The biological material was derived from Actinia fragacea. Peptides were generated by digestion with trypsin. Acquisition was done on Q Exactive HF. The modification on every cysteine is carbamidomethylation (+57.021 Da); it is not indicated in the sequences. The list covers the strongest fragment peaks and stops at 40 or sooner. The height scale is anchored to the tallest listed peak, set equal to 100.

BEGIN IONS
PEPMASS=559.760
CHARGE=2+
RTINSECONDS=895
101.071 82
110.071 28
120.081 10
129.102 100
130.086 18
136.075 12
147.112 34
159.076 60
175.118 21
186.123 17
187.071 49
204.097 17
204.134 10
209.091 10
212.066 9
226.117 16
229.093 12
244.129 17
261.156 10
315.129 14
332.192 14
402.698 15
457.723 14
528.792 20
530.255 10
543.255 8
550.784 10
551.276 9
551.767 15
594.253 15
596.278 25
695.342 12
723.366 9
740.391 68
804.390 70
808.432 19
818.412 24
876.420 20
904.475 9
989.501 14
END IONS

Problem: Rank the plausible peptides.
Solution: DAQPLM(+15.99)DNAK (confidence 0.95)

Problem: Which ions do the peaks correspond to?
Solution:
101.071 Q immonium
129.102 y1-H2O
130.086 y1-NH3
147.112 y1
159.076 a2
187.071 b2
315.129 b3
332.192 y3
402.698 y7²⁺
457.723 y8-H2O²⁺
530.255 y5-CH4SO
594.253 y5
740.391 y7-CH4SO
804.390 y7

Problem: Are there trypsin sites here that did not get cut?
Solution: No site was missed.